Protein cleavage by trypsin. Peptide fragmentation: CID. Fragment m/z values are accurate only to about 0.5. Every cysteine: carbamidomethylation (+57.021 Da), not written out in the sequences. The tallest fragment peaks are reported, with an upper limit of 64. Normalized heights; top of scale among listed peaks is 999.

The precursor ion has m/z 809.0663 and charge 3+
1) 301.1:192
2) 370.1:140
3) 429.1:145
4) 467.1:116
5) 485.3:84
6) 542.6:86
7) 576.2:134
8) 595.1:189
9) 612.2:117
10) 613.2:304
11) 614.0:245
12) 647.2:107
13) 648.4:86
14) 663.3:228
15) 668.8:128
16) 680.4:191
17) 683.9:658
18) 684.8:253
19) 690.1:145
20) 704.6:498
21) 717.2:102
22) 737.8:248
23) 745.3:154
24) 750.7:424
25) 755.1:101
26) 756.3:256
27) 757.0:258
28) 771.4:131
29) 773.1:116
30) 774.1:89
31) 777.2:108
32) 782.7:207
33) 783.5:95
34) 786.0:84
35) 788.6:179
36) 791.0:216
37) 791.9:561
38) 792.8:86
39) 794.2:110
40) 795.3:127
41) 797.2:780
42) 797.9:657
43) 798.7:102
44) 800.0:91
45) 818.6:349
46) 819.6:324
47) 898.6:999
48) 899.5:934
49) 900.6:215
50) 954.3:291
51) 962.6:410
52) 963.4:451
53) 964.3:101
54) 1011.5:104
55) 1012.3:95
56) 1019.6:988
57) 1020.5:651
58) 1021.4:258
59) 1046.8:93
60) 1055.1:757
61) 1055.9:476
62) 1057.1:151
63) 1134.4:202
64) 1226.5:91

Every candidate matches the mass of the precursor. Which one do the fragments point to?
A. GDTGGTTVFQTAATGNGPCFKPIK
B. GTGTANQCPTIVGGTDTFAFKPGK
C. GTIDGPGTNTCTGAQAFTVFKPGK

B (GTGTANQCPTIVGGTDTFAFKPGK). Ion matches (b and y): 6 for A, 13 for B and 6 for C.

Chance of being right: 0.99
Peak labels:
m/z 301.1: y3
m/z 370.1: b5-H2O
m/z 429.1: y4
m/z 485.3: b6-NH3
m/z 576.2: y5
m/z 612.2: b7-H2O
m/z 613.2: y12++
m/z 647.2: y6
m/z 663.3: y13++
m/z 818.6: y16++
m/z 898.6: y17++
m/z 962.6: y18++
m/z 1019.6: y19++
m/z 1055.1: y20++
m/z 1134.4: y22++